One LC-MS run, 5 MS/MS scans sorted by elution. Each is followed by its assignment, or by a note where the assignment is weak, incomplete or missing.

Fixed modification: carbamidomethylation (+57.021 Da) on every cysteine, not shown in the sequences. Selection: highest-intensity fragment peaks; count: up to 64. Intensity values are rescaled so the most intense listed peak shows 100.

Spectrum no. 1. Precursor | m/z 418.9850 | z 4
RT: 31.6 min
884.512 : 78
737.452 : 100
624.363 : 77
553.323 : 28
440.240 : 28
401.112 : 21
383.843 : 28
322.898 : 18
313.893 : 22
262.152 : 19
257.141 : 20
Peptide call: VFKYNHFLAIHQR
Confidence: 90%
Competing matches: none in contention
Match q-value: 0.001
Peak annotations:
- 440.240: y3
- 553.323: y4
- 624.363: y5
- 737.452: y6
- 884.512: y7

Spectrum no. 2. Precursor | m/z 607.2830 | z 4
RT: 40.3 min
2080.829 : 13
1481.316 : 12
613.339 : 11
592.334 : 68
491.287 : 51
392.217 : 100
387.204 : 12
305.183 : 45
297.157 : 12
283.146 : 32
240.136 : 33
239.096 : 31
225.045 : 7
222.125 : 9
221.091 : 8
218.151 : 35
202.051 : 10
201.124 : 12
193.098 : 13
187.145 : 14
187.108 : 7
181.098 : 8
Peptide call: VDYGTNYDYWGQGTTLTVSSAK
Confidence: 60%
Competing matches: other (40%)
Peak annotations:
- 187.108: a2
- 201.124: y2-NH3
- 218.151: y2
- 305.183: y3
- 392.217: y4
- 491.287: y5
- 592.334: y6

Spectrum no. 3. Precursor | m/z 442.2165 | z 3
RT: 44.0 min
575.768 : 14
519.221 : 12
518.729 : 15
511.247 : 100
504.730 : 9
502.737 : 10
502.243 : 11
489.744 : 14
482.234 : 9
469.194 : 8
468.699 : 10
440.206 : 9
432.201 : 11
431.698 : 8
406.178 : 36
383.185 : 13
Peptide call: not identified

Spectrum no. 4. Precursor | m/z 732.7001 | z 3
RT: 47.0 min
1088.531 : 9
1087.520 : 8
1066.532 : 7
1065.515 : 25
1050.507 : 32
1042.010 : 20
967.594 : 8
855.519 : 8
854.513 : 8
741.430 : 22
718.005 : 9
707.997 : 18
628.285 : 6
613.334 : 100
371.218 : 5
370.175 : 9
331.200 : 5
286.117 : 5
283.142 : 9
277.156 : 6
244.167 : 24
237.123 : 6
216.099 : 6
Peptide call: unidentified

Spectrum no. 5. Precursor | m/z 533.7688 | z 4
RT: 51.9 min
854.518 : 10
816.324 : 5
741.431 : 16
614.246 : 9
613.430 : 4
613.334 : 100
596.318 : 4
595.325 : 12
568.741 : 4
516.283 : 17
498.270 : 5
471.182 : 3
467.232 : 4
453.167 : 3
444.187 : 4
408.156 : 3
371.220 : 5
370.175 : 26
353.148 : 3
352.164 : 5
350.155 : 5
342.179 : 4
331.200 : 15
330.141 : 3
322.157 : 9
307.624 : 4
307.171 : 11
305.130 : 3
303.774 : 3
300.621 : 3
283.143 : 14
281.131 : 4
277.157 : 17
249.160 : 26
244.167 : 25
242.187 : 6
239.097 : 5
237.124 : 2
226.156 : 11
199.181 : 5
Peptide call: unassigned

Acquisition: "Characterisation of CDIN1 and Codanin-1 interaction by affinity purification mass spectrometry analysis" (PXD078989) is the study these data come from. Organism(s): Homo sapiens. FLAG-M2 magnetic bead immunoprecipitation; on-bead urea denaturation, TCEP reduction, chloroacetamide alkylation, LysC/trypsin digestion, C18 stage tip cleanup (SP3 for detergent-containing samples); LC-MS/MS on Q Exactive. The sample: strain: HUDEP-2. Digestion: trypsin. Fragment spectra were generated by HCD and measured on Q Exactive.